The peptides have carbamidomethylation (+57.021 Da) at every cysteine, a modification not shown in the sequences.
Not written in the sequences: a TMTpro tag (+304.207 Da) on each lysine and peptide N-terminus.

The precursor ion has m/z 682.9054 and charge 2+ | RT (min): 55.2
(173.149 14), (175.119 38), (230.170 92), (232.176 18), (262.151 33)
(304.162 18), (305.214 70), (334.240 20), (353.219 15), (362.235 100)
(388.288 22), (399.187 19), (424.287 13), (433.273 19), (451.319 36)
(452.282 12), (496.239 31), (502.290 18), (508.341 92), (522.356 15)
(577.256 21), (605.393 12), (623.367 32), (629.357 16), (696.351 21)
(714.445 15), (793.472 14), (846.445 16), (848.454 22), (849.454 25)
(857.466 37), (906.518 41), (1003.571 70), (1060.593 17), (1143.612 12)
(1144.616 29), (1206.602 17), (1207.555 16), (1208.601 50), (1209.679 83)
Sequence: GPP(ox)GLDGK
Match probability: 0.45
Also possible: GPP(ox)GIDGK (0.45)
Observed mass: 1363.796 Da
Interpreted peaks (top candidate):
- tag ion, 305.21
- a1, 334.24
- b1, 362.24
- internal P(ox)GLD, 399.19
- y1, 451.32
- internal PP(ox)GLD, 496.24
- y7++, 502.29
- y2, 508.34
- y3, 623.37
- b4, 629.36
- y5, 793.47
- b6, 857.47
- y6, 906.52
- y7, 1003.57

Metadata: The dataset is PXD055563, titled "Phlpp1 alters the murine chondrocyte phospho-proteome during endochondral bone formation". organism=Mus musculus. Sample details: material: chondrocytes; extract: total protein (unenriched); fraction: 04. Proteins were cut into peptides with trypsin. MS instrument: Orbitrap Fusion Lumos.